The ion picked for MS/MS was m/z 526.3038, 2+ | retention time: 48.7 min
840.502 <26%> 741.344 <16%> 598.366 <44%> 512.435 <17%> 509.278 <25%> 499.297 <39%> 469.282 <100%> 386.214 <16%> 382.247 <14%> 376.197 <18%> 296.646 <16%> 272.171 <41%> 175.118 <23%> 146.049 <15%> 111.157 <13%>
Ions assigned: {"y1 +R": 175.118, "y2 +P": 272.171, "y3 +N": 386.214, "y4 +L": 499.297, "y5 +V": 598.366, "y6 +K(gg)": 840.502, "y7^2 +P": 469.282}
Peptide call: NPK(gg)VLNPR
ID confidence: secure
Molecular formula: C45H78N16O13
Precursor error: -0.4 ppm
Neutral mass: 1050.593 Da
Stretches of unproven order: none

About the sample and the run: The sample comes from Homo sapiens. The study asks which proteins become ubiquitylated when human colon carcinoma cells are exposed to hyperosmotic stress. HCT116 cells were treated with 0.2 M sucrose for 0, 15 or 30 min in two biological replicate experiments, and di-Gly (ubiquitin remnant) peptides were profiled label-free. Sample details: strain: HCT116; material: cells; health: colon carcinoma; treatment: untreated; dose: 0 M; time: 0 min; extract: di-Gly peptide enrichment of TUBE-captured ubiquitylated proteins. Protein digestion was performed with trypsin. Run on Q Exactive.